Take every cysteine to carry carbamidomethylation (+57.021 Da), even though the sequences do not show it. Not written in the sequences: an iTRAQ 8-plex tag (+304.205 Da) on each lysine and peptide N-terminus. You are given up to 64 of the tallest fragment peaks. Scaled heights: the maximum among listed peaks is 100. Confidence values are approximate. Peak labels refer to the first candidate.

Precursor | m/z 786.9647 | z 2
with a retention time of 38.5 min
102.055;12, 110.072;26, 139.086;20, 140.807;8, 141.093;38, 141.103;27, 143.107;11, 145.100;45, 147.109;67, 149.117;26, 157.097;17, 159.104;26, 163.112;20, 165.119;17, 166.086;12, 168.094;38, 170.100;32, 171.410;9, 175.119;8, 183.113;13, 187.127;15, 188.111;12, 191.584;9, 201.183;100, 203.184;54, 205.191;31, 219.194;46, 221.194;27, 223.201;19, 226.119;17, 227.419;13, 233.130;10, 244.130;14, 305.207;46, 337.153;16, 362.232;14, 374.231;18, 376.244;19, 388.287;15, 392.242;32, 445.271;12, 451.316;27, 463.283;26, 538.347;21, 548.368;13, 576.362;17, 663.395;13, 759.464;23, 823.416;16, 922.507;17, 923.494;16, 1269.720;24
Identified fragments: 451.316: y1, 538.347: y2, 392.242: b1, 463.283: b2, 576.362: b3, 663.395: b4, 823.416: b5, 445.271: b2-H2O, 548.368: a3
Candidates, best first:
1. SALSCVISK - 99%
Bonds covered: 7 of 8 | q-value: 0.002 | Observed mass: 1571.915 Da | Residues whose order the peaks leave open: V6-I7

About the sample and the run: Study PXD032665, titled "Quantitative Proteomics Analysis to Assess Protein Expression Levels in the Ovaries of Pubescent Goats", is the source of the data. In terms of species, the sample is from Capra hircus. The sample: strain: Anhui white goat; material: ovary; itraq mix: prepubertal and pubertal ovaries. The proteins underwent trypsin digestion. Mass spectrometer: Q Exactive HF.